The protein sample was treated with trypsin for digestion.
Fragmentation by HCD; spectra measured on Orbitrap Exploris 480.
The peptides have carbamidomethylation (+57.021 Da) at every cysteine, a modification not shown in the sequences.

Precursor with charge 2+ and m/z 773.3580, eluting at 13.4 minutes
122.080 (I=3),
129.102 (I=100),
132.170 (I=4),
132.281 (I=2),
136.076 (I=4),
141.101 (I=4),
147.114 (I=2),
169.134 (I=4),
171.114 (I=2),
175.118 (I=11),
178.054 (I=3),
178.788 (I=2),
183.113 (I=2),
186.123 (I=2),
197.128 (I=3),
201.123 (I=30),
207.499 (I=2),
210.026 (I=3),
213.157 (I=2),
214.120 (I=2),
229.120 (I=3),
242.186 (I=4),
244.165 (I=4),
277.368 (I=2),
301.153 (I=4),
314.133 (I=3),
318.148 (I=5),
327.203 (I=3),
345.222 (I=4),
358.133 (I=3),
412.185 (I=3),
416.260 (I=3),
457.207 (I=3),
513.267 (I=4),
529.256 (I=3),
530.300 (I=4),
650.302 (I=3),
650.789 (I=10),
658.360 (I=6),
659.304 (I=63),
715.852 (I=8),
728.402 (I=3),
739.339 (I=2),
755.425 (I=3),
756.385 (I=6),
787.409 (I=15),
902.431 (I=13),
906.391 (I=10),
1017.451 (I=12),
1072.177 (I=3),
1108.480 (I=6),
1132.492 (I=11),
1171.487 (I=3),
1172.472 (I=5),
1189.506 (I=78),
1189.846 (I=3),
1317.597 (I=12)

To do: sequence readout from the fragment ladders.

The precursor has m/z 773.3580 and charge 2+, which gives a neutral mass of 1544.701 Da.

Reading the y ions from the C-terminus, with water plus a proton (19.018) as the start:
y1 175.118: +156.100 = R
y3 345.222: +170.104 = a gap, perhaps A + V, or G + L/I
y4 416.260: +71.038 = A
y5 530.300: +114.040 = N
y6 658.360: +128.060 = Q
y7 787.409: +129.049 = E
y8 902.431: +115.022 = D
y9 1017.451: +115.020 = a mass that would fit D
y10 1132.492: +115.041 = D
y11 1189.506: +57.014 = G
y12 1317.597: +128.091 = K
MH+ minus the last y ion: 228.11 = a gap, perhaps D + L/I, or E + V, or M + P

For the b series, read from the N-terminus and start from a proton (1.007):
b2 229.120: +228.113 = a gap, perhaps D + L/I, or E + V, or M + P
b? 529.256: +300.136 = a gap, perhaps H + Y, or N + W

That gives <228.113>KGD<115.020>DEQNA<170.104>R; these steps do not settle the rest.

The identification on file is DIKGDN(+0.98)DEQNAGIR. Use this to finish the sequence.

228.113 Da is DI, whose residues add up to 228.111.
115.020 Da is N(+0.98), whose residues add up to 115.027.
170.104 Da is GI, whose residues add up to 170.106.
Total: 1544.707 Da calculated, 1544.701 Da from the precursor.

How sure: very strong, 99%
Fragment assignments: 175.118 (y1), 345.222 (y3), 416.260 (y4), 530.300 (y5), 658.360 (y6), 787.409 (y7), 902.431 (y8), 1017.451 (y9), 1132.492 (y10), 1189.506 (y11), 1317.597 (y12), 659.304 (y12 2+), 715.852 (y13 2+), 229.120 (b2), 529.256 (b5), 1171.487 (y11-H2O), 1172.472 (y11-NH3), 650.302 (y12-H2O 2+), 650.789 (y12-NH3 2+), 201.123 (a2), 186.123 (internal KG), 242.186 (internal IK)